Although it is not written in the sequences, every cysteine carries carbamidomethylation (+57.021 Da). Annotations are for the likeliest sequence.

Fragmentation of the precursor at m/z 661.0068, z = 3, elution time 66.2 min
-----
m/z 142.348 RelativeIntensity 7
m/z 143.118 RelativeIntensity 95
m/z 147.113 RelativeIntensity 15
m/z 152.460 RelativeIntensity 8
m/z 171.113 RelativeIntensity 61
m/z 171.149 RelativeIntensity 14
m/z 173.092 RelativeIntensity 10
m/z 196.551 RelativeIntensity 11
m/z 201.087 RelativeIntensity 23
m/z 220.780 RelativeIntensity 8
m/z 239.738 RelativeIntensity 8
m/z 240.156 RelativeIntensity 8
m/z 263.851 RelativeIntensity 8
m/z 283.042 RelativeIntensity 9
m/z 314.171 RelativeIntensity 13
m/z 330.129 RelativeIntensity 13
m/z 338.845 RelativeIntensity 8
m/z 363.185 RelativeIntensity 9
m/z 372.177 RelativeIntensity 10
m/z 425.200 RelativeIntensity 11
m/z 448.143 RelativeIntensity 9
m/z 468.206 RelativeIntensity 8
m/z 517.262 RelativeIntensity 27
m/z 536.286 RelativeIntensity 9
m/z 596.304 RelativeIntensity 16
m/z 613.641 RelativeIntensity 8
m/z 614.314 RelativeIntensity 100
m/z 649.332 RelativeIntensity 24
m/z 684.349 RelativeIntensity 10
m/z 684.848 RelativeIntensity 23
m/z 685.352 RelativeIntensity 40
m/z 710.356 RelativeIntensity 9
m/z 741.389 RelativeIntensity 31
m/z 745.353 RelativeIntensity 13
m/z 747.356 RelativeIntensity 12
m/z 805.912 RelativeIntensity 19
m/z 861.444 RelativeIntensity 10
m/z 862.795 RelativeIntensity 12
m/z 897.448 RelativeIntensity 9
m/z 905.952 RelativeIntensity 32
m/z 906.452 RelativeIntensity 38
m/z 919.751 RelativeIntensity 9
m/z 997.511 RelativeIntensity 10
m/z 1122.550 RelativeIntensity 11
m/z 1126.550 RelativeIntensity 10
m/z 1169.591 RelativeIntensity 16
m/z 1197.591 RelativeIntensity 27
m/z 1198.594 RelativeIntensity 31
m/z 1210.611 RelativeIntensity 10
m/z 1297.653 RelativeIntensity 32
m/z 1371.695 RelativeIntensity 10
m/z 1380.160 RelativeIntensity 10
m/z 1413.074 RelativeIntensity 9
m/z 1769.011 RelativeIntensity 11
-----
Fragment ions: 143.12 = a2, 147.11 = y1, 171.11 = b2, 173.09 = y3-H2O^2, 201.09 = int(AE), 314.17 = int(ELA), 330.13 = int(AEE), 363.19 = y3, 372.18 = int(EEL), 468.21 = int(PPGSE), 517.26 = y5, 536.29 = y10^2, 596.30 = y6-H2O, 614.31 = y6, 649.33 = y12^2, 684.35 = b7, 684.85 = y13^2, 741.39 = y14^2, 745.35 = y7, 805.91 = y15^2, 897.45 = y9-H2O, 905.95 = y17^2, 906.45 = y17^2 iso1, 1297.65 = y12
Candidate: AVAEELAPERGIMPPGSEK (99%)
Mods: none | Chemical formula: C85H141N23O29S | Precursor mass error: -0.0 ppm | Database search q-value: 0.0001 | Order taken from the database: A1-V2, A3-E4, P8-E9, R10-I12, P15-G16, S17-E18

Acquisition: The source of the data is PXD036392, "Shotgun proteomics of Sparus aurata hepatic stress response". Biological source: Sparus aurata. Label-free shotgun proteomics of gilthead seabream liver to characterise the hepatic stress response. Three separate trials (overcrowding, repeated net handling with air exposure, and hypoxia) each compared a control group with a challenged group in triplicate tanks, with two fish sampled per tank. Sample details: material: liver; trial: overcrowding; time: 54 days. The protease used was trypsin. Instrument = Q Exactive.